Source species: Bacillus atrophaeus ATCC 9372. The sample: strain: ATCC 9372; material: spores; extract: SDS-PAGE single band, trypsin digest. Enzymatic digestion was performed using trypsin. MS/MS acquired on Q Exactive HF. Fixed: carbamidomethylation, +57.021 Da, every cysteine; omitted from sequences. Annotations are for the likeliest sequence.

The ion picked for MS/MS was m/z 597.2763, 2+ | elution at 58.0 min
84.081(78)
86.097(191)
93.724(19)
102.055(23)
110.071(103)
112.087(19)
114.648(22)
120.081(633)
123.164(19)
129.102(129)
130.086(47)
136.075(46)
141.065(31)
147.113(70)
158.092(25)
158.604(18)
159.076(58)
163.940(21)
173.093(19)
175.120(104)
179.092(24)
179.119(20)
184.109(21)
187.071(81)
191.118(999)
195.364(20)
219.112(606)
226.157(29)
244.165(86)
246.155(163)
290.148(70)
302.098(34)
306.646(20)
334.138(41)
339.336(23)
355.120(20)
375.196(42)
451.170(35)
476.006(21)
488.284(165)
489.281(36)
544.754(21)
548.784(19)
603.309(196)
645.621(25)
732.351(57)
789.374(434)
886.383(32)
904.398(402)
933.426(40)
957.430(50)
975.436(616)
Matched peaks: 86.10 L/I immonium; 102.06 E immonium; 112.09 R-NH3 immonium; 120.08 F immonium; 158.09 y1-NH3; 159.08 internal AD-CO; 175.12 y1; 187.07 internal AD; 191.12 a2; 219.11 b2; 246.16 y2; 290.15 b3; 302.10 internal DGE; 334.14 internal FAD; 375.20 y3; 488.28 y4; 603.31 y5; 732.35 y6; 789.37 y7; 886.38 y8-H2O; 904.40 y8; 957.43 y9-H2O; 975.44 y9
Top candidate: AFADGEDLEAR (0.99)
Modifications: none; Molecular formula: C50H76N14O20; Monoisotopic mass: 1192.5360 Da; Precursor error: +1.7 ppm; Intensity explained: 82%; Bonds covered: 9 of 10; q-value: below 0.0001; From protein: Choline dehydrogenase (BATR1942_13340, A0ABM5M0C2); Location: 243-253; Order not shown by the fragments: A1-F2